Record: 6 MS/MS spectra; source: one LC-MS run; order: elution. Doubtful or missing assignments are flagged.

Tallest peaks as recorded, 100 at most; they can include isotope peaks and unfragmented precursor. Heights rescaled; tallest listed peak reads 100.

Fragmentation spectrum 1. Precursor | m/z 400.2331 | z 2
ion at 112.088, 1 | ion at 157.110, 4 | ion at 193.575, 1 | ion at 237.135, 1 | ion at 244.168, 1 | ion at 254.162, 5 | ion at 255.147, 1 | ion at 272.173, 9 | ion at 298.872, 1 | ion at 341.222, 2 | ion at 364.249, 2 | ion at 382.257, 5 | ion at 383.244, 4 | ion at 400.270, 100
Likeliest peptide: none found

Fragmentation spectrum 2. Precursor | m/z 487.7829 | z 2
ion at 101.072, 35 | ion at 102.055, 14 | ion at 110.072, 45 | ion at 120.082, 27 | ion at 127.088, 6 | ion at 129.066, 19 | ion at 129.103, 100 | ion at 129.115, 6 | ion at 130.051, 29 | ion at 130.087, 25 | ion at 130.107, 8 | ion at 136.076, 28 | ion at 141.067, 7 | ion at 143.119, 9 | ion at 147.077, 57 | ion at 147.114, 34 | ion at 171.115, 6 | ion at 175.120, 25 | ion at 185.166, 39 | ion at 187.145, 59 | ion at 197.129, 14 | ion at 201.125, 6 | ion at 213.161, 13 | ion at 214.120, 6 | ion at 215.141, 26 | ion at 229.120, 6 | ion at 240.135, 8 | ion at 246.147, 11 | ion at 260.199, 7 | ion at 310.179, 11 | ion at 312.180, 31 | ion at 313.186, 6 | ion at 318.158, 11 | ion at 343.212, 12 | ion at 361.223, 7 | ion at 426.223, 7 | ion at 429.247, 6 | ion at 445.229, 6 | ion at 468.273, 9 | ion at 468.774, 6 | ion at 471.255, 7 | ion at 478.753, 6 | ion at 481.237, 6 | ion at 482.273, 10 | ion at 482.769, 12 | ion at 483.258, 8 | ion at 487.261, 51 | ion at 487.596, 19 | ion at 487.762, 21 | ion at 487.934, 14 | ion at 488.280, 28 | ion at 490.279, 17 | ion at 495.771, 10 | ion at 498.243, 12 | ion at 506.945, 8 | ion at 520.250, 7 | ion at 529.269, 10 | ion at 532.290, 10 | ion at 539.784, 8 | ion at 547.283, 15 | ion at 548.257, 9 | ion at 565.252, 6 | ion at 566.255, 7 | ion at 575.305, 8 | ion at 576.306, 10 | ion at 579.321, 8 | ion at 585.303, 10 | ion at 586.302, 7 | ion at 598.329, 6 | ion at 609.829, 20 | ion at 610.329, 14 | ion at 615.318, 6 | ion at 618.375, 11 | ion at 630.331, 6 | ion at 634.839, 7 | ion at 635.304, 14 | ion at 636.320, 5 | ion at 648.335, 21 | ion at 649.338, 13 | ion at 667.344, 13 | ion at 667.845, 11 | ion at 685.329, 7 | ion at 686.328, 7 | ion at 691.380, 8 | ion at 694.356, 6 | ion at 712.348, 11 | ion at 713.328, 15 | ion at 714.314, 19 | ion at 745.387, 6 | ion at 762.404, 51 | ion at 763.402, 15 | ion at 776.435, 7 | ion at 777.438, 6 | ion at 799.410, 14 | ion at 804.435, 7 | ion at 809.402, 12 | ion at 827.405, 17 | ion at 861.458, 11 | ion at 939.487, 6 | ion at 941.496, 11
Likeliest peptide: LVSVDNLSK 0.55; else LVQTGTDLK 0.25; else another sequence or form 0.20
The fragments do not clearly separate these candidates.
Matched peaks (top candidate): y_1-18 = 129.103, y_1-17 = 130.087, y_1 = 147.114, a_2 = 185.166, b_2 = 213.161, y_5 = 576.306, y_7 = 762.404, y_7+i = 763.402
Likely co-fragmented peptide: QGLEHLAEKYKTGESVR [z=4] - y_1 = 175.120, y_3 = 361.223, y_5 = 547.283, y_6 = 648.335, y_7 = 776.435

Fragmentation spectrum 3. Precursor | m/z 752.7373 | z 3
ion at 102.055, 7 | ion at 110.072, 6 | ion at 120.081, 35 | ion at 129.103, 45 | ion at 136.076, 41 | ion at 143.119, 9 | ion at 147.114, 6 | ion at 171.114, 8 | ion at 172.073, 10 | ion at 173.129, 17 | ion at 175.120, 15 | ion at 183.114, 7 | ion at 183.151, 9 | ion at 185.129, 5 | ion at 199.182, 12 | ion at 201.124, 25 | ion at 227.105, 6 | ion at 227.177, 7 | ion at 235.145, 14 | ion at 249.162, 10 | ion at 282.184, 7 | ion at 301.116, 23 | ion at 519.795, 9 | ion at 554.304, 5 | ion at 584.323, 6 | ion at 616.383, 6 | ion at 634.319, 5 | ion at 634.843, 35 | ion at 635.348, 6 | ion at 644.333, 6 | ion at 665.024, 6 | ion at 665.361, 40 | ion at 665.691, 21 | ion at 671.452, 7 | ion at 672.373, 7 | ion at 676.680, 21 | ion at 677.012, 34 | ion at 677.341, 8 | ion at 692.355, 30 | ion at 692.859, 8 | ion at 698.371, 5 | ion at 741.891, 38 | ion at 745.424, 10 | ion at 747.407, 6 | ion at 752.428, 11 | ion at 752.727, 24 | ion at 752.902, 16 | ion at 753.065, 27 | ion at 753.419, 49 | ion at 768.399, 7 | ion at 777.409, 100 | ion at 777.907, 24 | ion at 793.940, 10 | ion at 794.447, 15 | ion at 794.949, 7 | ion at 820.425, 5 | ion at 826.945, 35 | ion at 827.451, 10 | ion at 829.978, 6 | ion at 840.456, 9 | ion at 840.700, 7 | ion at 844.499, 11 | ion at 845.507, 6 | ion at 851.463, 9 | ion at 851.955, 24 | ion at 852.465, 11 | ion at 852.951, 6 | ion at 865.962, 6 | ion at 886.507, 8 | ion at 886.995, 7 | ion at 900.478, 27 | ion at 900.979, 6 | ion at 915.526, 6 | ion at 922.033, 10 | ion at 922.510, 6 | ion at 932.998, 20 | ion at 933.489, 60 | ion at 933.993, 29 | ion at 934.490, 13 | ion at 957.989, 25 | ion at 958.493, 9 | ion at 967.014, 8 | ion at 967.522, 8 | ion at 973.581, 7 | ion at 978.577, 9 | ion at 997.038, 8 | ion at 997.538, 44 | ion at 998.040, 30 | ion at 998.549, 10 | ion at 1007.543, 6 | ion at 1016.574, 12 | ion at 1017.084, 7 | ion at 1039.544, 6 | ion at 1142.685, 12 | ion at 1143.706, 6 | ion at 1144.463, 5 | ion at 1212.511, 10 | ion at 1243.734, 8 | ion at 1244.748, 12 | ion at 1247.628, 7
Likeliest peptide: unknown

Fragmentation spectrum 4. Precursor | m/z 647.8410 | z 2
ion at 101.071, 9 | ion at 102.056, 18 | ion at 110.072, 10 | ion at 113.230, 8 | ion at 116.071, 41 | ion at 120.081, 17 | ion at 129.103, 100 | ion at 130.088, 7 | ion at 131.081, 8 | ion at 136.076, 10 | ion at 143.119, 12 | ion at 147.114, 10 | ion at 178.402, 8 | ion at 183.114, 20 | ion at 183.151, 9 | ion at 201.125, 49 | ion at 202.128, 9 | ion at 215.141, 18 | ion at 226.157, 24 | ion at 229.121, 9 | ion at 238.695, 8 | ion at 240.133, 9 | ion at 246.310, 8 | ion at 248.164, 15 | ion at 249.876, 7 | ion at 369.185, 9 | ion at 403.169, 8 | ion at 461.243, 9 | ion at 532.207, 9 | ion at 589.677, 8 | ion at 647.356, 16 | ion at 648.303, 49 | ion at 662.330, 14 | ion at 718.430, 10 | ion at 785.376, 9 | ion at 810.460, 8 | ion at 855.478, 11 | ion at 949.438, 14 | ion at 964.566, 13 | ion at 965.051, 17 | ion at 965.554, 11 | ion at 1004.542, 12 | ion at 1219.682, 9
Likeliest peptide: unidentified

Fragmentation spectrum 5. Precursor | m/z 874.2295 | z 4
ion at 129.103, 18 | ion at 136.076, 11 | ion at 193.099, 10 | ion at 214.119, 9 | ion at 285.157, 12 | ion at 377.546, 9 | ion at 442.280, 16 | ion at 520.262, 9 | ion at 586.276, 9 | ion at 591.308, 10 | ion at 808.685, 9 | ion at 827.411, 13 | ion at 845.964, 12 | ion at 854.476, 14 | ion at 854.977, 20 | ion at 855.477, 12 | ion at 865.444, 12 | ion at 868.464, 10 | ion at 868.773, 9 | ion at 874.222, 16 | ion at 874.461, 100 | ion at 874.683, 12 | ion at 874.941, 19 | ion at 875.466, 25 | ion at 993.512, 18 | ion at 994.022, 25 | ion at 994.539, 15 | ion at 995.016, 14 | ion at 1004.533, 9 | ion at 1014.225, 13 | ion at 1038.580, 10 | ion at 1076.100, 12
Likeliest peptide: unidentified

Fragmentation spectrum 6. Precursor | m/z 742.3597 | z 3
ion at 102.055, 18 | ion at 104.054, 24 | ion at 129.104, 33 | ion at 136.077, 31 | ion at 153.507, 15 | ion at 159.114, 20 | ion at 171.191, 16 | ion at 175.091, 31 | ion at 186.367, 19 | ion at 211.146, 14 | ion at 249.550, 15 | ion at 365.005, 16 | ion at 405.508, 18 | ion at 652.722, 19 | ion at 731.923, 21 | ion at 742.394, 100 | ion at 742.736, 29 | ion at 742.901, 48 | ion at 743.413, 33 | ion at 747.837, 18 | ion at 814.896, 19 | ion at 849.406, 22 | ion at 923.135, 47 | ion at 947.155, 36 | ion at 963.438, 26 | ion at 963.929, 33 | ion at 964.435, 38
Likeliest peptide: none found

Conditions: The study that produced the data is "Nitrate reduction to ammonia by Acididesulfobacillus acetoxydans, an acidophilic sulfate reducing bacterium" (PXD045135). Biological source: Acididesulfobacillus acetoxydans. Sample conditions: strain: DSM 29876; material: cells; medium: anoxic basal medium with glycerol and yeast extract; time: mid-exponential phase; treatment: nitrate as electron acceptor (20 mM nitrate). The protease used was trypsin. Fragmentation: HCD; instrument: Orbitrap Exploris 480.